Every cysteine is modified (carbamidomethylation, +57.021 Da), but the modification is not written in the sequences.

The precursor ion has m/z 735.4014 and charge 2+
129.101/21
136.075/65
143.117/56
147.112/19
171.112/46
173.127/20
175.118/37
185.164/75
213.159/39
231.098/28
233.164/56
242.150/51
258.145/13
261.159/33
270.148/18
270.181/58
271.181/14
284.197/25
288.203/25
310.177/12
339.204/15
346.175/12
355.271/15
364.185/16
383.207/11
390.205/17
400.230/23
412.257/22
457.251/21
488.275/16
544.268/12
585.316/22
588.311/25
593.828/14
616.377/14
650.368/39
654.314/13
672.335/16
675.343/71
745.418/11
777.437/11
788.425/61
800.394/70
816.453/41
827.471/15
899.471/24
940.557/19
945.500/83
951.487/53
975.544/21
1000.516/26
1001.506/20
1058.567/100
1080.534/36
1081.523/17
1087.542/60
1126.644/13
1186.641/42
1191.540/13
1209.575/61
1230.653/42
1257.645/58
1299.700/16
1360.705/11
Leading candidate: IVGLSTVGAGAYAYK, 99%
Modifications: none | Calculated mass: 1468.7926 Da | Error: -2.9 ppm | Explained intensity: 28% | Bonds covered: 9 of 14 | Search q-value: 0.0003 | Source protein: Apoptosis-inducing factor 1, mitochondrial (AIFM1, O95831) | Protein positions: 72-86 | Neutral mass: 1468.788 Da | Peptide ends: one end was not made by the enzyme | Order not shown by the fragments: I1-V2, G8-A9, G10-A13
Fragment annotation: 129.101 = y1-H2O, 136.075 = immonium Y, 147.112 = y1, 185.164 = a2, 213.159 = b2, 258.145 = internal-GLS, 270.181 = b3, 310.177 = y2, 364.185 = y3-NH3, 672.335 = y6, 800.394 = y8, 899.471 = y9, 1000.516 = y10, 1087.542 = y11, 1257.645 = y13

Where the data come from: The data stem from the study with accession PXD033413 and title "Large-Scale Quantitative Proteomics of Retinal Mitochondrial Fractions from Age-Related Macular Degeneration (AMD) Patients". organism=Homo sapiens. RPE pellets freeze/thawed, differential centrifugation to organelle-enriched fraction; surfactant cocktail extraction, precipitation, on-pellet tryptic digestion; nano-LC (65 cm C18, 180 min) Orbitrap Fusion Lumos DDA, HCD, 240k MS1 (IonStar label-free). Experimental condition: material: retinal pigment epithelium, organelle-enriched fraction; clinical group: no AMD (Minnesota Grading System stage 1). Proteolysis: trypsin. Acquired on Orbitrap Fusion Lumos.